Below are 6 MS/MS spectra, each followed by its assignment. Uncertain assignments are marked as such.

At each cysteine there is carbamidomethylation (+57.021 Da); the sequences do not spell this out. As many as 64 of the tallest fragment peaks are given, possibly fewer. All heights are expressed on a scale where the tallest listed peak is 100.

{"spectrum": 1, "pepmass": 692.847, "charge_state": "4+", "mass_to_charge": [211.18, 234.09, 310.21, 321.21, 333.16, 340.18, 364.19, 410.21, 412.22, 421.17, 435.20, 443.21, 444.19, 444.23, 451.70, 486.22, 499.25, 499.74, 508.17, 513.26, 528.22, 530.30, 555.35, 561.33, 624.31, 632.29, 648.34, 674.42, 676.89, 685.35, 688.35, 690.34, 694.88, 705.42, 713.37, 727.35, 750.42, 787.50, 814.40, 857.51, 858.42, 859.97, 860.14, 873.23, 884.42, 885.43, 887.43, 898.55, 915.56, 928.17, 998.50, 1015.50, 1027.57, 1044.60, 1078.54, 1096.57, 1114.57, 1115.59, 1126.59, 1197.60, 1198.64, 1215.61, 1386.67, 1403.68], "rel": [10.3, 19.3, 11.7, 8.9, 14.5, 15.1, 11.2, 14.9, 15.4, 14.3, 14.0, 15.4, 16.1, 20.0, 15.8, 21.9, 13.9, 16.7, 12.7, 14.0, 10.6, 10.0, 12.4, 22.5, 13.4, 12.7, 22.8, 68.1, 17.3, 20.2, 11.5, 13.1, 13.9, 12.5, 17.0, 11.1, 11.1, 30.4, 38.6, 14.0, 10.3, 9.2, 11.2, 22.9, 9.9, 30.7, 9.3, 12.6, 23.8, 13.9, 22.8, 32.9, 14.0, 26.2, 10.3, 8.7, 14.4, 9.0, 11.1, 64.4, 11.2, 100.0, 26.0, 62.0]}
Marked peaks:
ion	m/z
b11	1215.61
y11	1197.60
b13	1403.68
y6	814.40
b9	1015.50
y7	885.43
b13-NH3	1386.67
y8	998.50
y5	685.35
b9-NH3++	499.74
b10	1114.57
b9-H2O++	499.25
precursor-H2O++++	688.35
y10	1126.59
b10-H2O	1096.57
Interpretation: ELGDHVHNLVTMGAPAAGLAEYLFDK
Probability correct: 0.90
Intensity explained: 38%
Protein: Ferritin, mitochondrial (Ftmt, Q9D5H4)
Residues: 203-228

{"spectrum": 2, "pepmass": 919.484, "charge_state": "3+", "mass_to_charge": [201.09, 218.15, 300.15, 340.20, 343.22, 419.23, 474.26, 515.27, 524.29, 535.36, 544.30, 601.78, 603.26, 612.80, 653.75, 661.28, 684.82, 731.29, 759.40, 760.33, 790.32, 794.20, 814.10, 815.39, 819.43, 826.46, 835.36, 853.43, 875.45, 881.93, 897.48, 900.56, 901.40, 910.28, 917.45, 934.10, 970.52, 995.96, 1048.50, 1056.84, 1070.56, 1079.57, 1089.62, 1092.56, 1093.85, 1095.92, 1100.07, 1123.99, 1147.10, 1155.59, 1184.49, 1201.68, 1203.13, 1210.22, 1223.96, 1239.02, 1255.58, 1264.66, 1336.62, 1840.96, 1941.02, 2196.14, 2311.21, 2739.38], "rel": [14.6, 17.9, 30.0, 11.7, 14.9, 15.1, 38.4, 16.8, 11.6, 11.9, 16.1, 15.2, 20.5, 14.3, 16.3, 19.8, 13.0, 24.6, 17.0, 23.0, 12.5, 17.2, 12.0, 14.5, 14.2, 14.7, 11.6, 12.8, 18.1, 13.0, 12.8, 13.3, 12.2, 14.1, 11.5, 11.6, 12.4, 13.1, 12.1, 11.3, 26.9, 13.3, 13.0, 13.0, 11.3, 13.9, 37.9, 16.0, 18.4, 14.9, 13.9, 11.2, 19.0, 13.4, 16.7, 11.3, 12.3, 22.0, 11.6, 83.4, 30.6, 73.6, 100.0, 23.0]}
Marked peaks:
ion	m/z
y5	474.26
b3	300.15
y20++	1070.56
y24++	1264.66
y22-NH3++	1147.10
y2	218.15
y22++	1155.59
y9	900.56
y18++	970.52
Interpretation: VEAFLGAELCQEAHSTILSILGQAAK
Probability correct: 0.90
Intensity explained: 16%
Protein: Glutathione S-transferase theta-2 (Gstt2, Q61133)
Residues: 197-222

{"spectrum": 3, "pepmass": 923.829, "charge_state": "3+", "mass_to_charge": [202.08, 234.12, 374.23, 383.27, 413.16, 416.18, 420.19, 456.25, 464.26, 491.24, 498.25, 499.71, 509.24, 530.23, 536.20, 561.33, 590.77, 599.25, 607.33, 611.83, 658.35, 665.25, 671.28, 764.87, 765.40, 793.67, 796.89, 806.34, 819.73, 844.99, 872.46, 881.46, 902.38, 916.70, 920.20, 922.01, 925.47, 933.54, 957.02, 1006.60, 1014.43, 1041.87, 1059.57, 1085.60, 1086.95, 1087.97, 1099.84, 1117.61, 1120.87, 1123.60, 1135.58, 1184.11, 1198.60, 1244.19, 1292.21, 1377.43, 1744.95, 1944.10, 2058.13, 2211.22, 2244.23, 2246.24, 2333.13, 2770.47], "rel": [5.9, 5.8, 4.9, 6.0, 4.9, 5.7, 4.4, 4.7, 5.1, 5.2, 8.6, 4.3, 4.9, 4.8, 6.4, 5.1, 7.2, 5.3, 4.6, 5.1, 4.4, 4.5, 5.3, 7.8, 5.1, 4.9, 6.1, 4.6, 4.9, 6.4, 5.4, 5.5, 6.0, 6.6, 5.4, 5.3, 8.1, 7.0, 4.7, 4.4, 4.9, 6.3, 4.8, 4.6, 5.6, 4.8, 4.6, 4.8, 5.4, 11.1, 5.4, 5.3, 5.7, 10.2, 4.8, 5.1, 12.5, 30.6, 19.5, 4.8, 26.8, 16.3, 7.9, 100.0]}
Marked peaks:
ion	m/z
y18	1944.10
y20	2244.23
y19	2058.13
y23+++	872.46
b4	413.16
y6	658.35
Interpretation: GPEELWNSLGPHPIPVIFKPQTANK
Probability correct: 0.60

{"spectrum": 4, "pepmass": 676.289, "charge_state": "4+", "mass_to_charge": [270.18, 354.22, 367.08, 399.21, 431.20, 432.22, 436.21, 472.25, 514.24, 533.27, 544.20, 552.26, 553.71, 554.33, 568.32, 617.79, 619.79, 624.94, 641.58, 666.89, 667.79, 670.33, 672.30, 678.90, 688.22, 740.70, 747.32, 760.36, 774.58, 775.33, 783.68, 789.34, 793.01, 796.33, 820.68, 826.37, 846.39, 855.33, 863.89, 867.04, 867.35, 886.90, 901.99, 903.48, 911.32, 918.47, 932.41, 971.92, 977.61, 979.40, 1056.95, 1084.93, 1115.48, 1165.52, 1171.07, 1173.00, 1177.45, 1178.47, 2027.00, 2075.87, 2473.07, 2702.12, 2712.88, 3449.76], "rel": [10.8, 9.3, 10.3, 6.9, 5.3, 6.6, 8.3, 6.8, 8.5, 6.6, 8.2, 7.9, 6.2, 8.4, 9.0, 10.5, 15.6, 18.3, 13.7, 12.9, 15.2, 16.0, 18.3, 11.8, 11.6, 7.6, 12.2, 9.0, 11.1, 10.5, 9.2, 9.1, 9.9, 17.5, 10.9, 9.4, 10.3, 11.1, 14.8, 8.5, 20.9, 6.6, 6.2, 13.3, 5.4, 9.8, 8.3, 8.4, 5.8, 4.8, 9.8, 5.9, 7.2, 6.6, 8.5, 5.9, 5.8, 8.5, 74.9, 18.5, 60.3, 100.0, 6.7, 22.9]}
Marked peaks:
ion	m/z
precursor	2702.12
y21	2473.07
y18	2075.87
y15++	863.89
y8	903.48
y11++	617.79
y16++	932.41
y10-NH3++	552.26
y9-NH3++	472.25
y4	432.22
y5	533.27
b9-NH3++	553.71
Interpretation: NDPYHPDHFNCANCGKELTADAR
Probability correct: 0.90
Intensity explained: 30%
Protein: LIM and senescent cell antigen-like-containing domain protein 1 (Lims1, Q99JW4)
Residues: 151-173

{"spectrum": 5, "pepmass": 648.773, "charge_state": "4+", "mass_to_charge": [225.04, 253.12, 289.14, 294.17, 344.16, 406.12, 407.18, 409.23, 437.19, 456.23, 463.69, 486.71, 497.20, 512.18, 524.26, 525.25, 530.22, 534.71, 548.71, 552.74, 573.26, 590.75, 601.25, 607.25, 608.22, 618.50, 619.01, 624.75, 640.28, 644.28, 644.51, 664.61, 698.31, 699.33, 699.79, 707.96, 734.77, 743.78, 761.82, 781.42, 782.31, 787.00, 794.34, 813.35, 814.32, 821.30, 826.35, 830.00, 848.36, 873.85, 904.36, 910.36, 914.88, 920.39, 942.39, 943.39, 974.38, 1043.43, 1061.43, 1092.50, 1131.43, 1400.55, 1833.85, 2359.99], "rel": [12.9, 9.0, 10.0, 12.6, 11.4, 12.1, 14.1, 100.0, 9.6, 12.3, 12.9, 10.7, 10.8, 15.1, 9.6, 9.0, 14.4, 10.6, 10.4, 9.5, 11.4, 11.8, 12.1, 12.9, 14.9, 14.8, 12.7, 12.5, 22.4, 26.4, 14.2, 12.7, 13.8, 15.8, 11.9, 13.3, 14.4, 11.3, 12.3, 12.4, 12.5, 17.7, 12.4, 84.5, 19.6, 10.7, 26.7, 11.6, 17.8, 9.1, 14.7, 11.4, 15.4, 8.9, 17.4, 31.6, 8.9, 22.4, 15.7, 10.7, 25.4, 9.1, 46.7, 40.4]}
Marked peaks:
ion	m/z
y3	409.23
y7	813.35
y19-NH3	2359.99
precursor-H2O++++	644.28
y9	1043.43
y8	942.39
y15++	914.88
precursor-NH3++++	644.51
y7++	407.18
y6	698.31
y16+++	664.61
y2-H2O	294.17
b5	601.25
a5	573.26
y4	524.26
internal-NQHG	437.19
Interpretation: SQQQEYNQHGYWTEDSSDPHR
Probability correct: 0.90
Intensity explained: 38%
Protein: Testis-specific expressed protein 55 (Tex55, A6X8Z9)
Residues: 157-177

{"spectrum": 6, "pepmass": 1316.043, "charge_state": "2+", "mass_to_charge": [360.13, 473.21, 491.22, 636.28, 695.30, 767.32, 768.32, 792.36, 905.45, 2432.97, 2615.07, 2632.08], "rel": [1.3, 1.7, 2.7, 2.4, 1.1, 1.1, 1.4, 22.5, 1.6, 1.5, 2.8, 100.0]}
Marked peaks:
ion	m/z
y8	792.36
y5	491.22
b5	636.28
b4	473.21
y9	905.45
b3	360.13
y7	695.30
b6	767.32
Interpretation: AQCIYMGGSSYTCSCLPGFSGDGR
Probability correct: 0.90
Intensity explained: 25%
Protein: Nidogen-1 (Nid1, P10493)
Residues: 773-796

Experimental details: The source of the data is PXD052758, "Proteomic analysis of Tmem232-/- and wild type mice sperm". This one is from Mus musculus. Proteins were proteolysed with trypsin. The measurements were made on timsTOF Pro. Fragments with a clear isotope pattern were recalculated as singly charged ions.